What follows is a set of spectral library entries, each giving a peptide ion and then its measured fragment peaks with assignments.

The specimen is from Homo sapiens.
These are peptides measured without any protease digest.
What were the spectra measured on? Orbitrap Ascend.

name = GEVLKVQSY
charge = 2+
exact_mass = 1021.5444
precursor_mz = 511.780
mass,INTENSITY,label
118.12,35,
120.08,153,
124.04,117,
129.10,139,
132.10,36,
138.06,81,
141.07,455,
141.07,35,
159.08,523,a2
159.09,65,
165.06,113,
166.09,43,
170.05,53,
173.09,62,
182.08,256,y1
184.07,142,
186.08,32,
188.07,213,
189.09,139,
193.09,27,
201.09,31,
204.01,35,
205.10,112,
212.10,39,
213.09,34,
217.08,105,
223.11,36,
228.13,27,
230.11,29,
231.10,31,
240.10,36,
241.08,41,
244.13,29,
259.09,28,
263.14,43,
269.11,154,y2
271.14,197,
281.13,27,
286.14,64,b3
292.06,32,
298.10,30,
336.09,45,
336.14,49,
338.05,38,
341.26,39,
354.24,43,
373.13,384,
379.16,49,y3-H2O
380.12,70,
407.17,162,
422.11,48,
424.14,290,
439.17,40,
440.32,61,
441.15,41,
451.33,55,
456.24,35,
457.19,43,
469.17,402,
480.27,77,
482.18,38,
483.23,84,
492.24,122,
493.20,77,
494.23,213,
520.29,37,
563.28,258,
606.33,38,y5-H2O
607.32,42,y5-NH3
610.27,36,
614.27,99,
619.36,48,
624.33,150,y5
650.31,215,
687.30,45,
689.32,41,
707.33,973,
734.39,59,
737.42,262,y6
740.42,46,
744.36,170,
754.45,42,b7
765.39,76,
790.35,39,
805.42,196,
818.35,288,
836.37,999,
836.49,245,y7
840.48,61,
857.45,49,
903.65,175,
962.39,41,
1004.49,406,
Match confidence: 99%

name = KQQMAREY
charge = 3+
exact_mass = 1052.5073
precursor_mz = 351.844
mass,INTENSITY,label
110.07,83,
112.09,27,Imm-R-NH3
119.05,108,
120.08,93,b2-H2O^2
123.04,88,
129.07,43,
129.10,472,
132.10,37,
135.03,26,
136.08,726,Imm-Y
147.04,77,
157.11,46,
165.05,291,
167.08,24,
182.08,291,y1
183.11,35,
193.11,29,b3^2
195.08,29,
195.11,115,
197.13,34,
203.61,52,
205.10,40,
211.12,150,
212.14,44,
222.12,66,
226.12,36,
228.15,39,
239.15,81,b2-H2O
240.10,32,
240.13,114,b2-NH3
247.11,44,
257.12,44,
257.16,134,b2
268.14,43,
274.19,50,
275.51,36,
275.85,65,
283.14,29,
285.17,58,
287.13,26,
290.70,19,
293.11,110,y2-H2O
295.19,16,
299.21,15,
304.16,61,
305.18,45,
311.17,35,
314.54,63,
340.16,37,
350.18,37,
357.73,37,
362.20,129,
367.21,88,b3-H2O
368.19,143,b3-NH3
375.20,142,
385.22,203,b3
387.25,32,
394.21,55,
411.24,127,
412.76,57,
427.26,50,
449.22,29,y3-H2O
450.20,53,y3-NH3
453.24,69,
456.26,35,
467.23,321,y3
470.22,20,
474.76,35,
483.27,66,
492.26,30,
498.25,23,b4-H2O
516.26,31,b4
520.25,156,y4-H2O
538.21,40,
538.26,999,y4
548.24,29,
558.30,39,
596.40,43,
605.38,45,
625.37,22,
642.37,44,
669.30,186,y5
695.40,89,
706.38,36,
741.44,33,
742.45,87,
754.45,165,
766.44,367,
771.47,47,
794.44,374,
811.46,455,
825.52,309,
842.55,174,
870.54,109,
894.50,399,
910.59,48,
922.50,280,
Match confidence: 99%

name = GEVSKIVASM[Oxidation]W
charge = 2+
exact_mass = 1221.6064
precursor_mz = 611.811
mass,INTENSITY,label
110.07,53,
120.08,93,
125.07,27,
129.10,79,
130.07,34,
132.10,40,
133.09,31,
136.08,149,
140.27,27,
141.07,44,
142.90,25,
146.06,32,
153.83,24,
159.08,75,a2
159.09,157,Imm-W
165.06,33,
166.09,64,
182.08,39,
183.15,29,
184.07,33,
187.07,67,b2
205.10,160,y1
221.08,35,
235.07,38,
253.67,25,
262.93,26,
272.46,29,
276.67,28,
281.05,28,
286.18,48,
287.06,999,
320.12,52,
339.49,30,
352.13,90,y2
356.07,65,
375.13,470,
488.27,31,
510.20,52,y4
550.26,36,
579.81,161,parent-CH4SO^2
596.34,52,b6-H2O
614.35,60,b6
651.37,47,
709.13,130,
713.13,96,
713.42,160,b7
719.44,40,
754.39,46,
756.34,51,
784.46,72,b8
871.49,61,b9
904.42,65,
936.52,55,
937.49,110,y8
946.32,43,
1018.40,65,
1018.53,96,b10
1036.55,82,y9
Match confidence: 99%